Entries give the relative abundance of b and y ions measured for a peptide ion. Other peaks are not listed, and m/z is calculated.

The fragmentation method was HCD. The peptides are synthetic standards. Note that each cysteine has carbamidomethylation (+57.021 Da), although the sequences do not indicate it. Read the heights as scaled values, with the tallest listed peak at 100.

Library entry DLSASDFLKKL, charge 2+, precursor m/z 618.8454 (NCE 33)
132.10	4	y(1)
229.12	100	b(2)
260.20	50	y(2)
316.15	35	b(3)
387.19	8	b(4)
388.29	46	y(3)
425.76	15	y(7)++
461.27	12	y(8)++
474.22	4	b(5)
501.38	15	y(4)
504.79	54	y(9)++
561.33	12	y(10)++
648.44	19	y(5)
736.31	4	b(7)
763.47	15	y(6)
850.50	42	y(7)
921.54	35	y(8)
1008.57	85	y(9)

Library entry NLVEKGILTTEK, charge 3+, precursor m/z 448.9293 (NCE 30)
147.11	21	y(1)
228.13	1	b(2)
239.63	2	y(4)++
276.16	21	y(2)
292.67	2	b(5)++
296.17	7	y(5)++
327.20	2	b(3)
377.20	41	y(3)
445.27	3	y(8)++
478.25	100	y(4)
509.79	5	y(9)++
559.33	6	y(10)++
584.34	4	b(5)
591.33	100	y(5)
615.87	8	y(11)++
641.36	13	b(6)
704.42	10	y(6)
754.45	15	b(7)
761.44	52	y(7)
889.54	2	y(8)
1018.58	1	y(9)

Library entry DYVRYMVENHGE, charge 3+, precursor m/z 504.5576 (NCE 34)
148.06	64	y(1)
205.08	13	y(2)
267.64	5	b(4)++
279.10	19	b(2)
342.14	41	y(3)
342.65	5	y(6)++
349.17	6	b(5)++
456.18	21	y(4)
534.27	27	b(4)
567.75	20	y(9)++
585.23	31	y(5)
617.29	100	y(10)++
684.29	28	y(6)
697.33	25	b(5)
698.82	5	y(11)++
815.34	2	y(7)
828.37	16	b(6)
927.44	2	b(7)
978.40	2	y(8)

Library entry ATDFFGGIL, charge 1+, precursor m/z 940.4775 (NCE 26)
173.09	2	b(2)
245.19	2	y(2)
288.12	23	b(3)
359.23	3	y(4)
435.19	41	b(4)
506.30	25	y(5)
582.26	42	b(5)
639.28	22	b(6)
653.37	6	y(6)
696.30	81	b(7)
768.39	3	y(7)
809.38	100	b(8)

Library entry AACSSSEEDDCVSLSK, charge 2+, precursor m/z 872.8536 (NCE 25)
143.08	9	b(2)
147.11	21	y(1)
234.14	55	y(2)
303.11	76	b(3)
347.23	18	y(3)
390.14	22	b(4)
434.26	76	y(4)
477.18	13	b(5)
533.33	12	y(5)
693.25	10	b(7)
693.36	11	y(6)
721.80	10	y(13)++
801.82	100	y(14)++
808.39	27	y(7)
822.29	10	b(8)
837.34	16	y(15)++
923.41	48	y(8)
937.32	13	b(9)
1052.46	51	y(9)
1181.50	52	y(10)
1212.38	8	b(11)
1268.53	84	y(11)
1311.45	11	b(12)
1355.56	87	y(12)
1442.60	98	y(13)
1511.56	8	b(14)

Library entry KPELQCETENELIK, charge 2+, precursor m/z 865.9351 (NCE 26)
147.11	67	y(1)
226.15	33	b(2)
260.20	67	y(2)
679.80	100	b(11)++
736.34	33	b(12)++
801.89	100	y(13)++

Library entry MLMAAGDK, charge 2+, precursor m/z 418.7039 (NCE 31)
147.11	11	y(1)
245.13	29	b(2)
262.14	13	y(2)
319.16	29	y(3)
376.17	2	b(3)
390.20	40	y(4)
461.24	48	y(5)
592.28	100	y(6)
705.36	37	y(7)

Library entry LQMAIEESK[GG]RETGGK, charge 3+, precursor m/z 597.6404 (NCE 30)
147.11	2	y(1)
204.13	2	y(2)
242.15	26	b(2)
261.16	4	y(3)
362.20	3	y(4)
373.19	3	b(3)
444.23	2	b(4)
488.76	2	y(8)++
553.28	4	y(9)++
617.80	12	y(10)++
647.35	1	y(6)
674.35	17	y(11)++
709.87	35	y(12)++
775.39	100	y(13)++
839.41	11	y(14)++
976.52	3	y(8)
1105.56	2	y(9)
1234.60	3	y(10)